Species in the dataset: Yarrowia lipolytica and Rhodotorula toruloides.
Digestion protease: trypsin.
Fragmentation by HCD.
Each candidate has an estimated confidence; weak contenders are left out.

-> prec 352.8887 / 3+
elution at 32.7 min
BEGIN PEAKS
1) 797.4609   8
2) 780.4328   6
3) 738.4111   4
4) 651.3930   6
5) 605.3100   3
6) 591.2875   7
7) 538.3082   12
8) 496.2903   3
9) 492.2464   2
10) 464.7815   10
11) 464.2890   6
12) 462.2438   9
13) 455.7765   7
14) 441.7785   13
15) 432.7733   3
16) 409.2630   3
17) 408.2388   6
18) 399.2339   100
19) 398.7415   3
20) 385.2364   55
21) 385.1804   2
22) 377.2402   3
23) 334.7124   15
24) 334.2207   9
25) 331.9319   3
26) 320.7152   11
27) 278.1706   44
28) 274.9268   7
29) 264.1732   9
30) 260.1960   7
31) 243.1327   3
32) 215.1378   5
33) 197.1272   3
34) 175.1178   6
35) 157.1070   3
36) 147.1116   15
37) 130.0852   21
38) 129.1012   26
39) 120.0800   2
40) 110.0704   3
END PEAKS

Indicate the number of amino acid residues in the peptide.
Its length is 8 residues.

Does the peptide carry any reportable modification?
No.

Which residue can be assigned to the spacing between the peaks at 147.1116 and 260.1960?
Gap: 113.0844 | Match: leucine or isoleucine (L/I) | Residue mass: 113.0841

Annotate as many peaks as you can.
147.1116 is y1, 260.1960 is y2, 157.1070 is b2(2+), 278.1706 is b4(2+), 334.7124 is b5(2+), 797.4609 is b6, 399.2339 is b6(2+), 455.7765 is b7(2+), 129.1012 is y1-H2O, 130.0852 is y1-NH3, 409.2630 is b3-NH3, 538.3082 is b4-NH3, 651.3930 is b5-NH3, 780.4328 is b6-NH3, 215.1378 is int. IE-CO, 243.1327 is int. IE

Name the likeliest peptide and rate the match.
{"RRIEIELK": 0.99}

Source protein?
ubiquitinyl hydrolase 1 (FGENESH: predicted gene_7.201, A0A0K3CHG9, Rhodotorula toruloides), residues 1114 to 1121.